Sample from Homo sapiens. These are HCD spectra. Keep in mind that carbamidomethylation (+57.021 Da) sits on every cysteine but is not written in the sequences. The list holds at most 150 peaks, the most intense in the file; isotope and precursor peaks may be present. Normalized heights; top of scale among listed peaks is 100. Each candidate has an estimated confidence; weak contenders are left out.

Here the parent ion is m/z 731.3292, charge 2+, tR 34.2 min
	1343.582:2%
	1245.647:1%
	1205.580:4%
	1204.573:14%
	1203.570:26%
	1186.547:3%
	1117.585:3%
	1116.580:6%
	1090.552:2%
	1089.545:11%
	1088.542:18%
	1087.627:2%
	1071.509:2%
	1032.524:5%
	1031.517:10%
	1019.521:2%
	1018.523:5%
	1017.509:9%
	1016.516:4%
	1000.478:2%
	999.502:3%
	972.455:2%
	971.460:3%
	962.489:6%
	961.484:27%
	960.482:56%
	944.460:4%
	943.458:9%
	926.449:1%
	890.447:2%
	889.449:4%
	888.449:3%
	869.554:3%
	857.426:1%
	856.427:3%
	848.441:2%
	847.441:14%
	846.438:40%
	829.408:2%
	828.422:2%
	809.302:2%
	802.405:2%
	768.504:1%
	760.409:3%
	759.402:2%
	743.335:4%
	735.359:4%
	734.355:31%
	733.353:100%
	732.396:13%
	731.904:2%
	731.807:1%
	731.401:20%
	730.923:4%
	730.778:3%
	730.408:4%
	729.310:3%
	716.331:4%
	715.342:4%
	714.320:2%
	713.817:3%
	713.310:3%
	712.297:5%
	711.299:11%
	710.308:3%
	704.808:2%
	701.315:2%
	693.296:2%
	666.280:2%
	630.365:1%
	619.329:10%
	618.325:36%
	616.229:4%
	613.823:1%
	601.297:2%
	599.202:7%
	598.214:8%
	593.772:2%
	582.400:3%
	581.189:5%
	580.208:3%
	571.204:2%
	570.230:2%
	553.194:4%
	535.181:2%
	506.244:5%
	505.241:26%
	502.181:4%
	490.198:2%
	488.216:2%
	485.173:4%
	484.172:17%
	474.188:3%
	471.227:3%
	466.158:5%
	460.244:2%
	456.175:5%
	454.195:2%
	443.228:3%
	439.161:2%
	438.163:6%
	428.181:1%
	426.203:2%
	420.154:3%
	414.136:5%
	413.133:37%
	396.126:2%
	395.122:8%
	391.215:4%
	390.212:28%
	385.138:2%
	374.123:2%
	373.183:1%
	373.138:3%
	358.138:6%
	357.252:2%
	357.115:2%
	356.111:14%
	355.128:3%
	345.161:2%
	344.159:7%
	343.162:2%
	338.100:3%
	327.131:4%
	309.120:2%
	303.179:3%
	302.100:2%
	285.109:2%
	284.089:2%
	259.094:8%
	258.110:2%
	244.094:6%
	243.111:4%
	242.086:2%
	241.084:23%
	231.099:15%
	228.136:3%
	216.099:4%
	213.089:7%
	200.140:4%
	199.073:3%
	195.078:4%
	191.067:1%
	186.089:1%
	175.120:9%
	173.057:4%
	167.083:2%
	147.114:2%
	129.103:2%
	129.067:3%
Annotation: [(129.067, "internal-GA"), (173.057, "internal-DG"), (175.120, "y1"), (186.089, "internal-AN"), (200.140, "internal-NI-CO"), (216.099, "internal-SQ"), (228.136, "internal-NI"), (231.099, "a2"), (241.084, "b2-H2O"), (242.086, "b2-H2O iso1"), (243.111, "internal-GAN"), (244.094, "internal-DGA"), (259.094, "b2"), (284.089, "internal-EDG-H2O"), (302.100, "internal-EDG"), (303.179, "y2"), (343.162, "internal-NID"), (356.111, "b3-H2O"), (357.115, "b3-H2O iso1"), (358.138, "internal-DGAN"), (373.138, "internal-EDGA"), (373.183, "y3-NH3"), (374.123, "b3"), (390.212, "y3"), (391.215, "y3 iso1"), (413.133, "b4-H2O"), (414.136, "b4-H2O iso1"), (474.188, "a5"), (484.172, "b5-H2O"), (485.173, "b5-H2O iso1"), (488.216, "y4-NH3"), (502.181, "b5"), (505.241, "y4"), (506.244, "y4 iso1"), (593.772, "y11-NH3^2"), (598.214, "b6-H2O"), (599.202, "b6-NH3"), (601.297, "y5-NH3"), (616.229, "b6"), (618.325, "y5"), (619.329, "y5 iso1"), (701.315, "a7"), (711.299, "b7-H2O"), (712.297, "b7-H2O iso1"), (715.342, "y6-H2O"), (716.331, "y6-NH3"), (729.310, "b7"), (733.353, "y6"), (734.355, "y6 iso1"), (735.359, "y6 iso2"), (828.422, "y7-H2O"), (829.408, "y7-NH3"), (846.438, "y7"), (847.441, "y7 iso1"), (848.441, "y7 iso2"), (943.458, "y8-NH3"), (944.460, "y8-NH3 iso1"), (960.482, "y8"), (961.484, "y8 iso1"), (962.489, "y8 iso2"), (1031.517, "y9"), (1032.524, "y9 iso1"), (1071.509, "y10-NH3"), (1088.542, "y10"), (1089.545, "y10 iso1"), (1090.552, "y10 iso2"), (1186.547, "y11-NH3"), (1203.570, "y11"), (1204.573, "y11 iso1"), (1205.580, "y11 iso2")]
Match: EEDGANIDLDSQR - 99%
PTMs: none
Elemental formula: C57H92N18O27
Precursor mass error: +4.0 ppm
Backbone bonds with an ion: 11 of 12
Source protein: 26S proteasome regulatory subunit 6A (PSMC3, P17980)
Position in protein: 105-117
Measured neutral mass: 1460.644 Da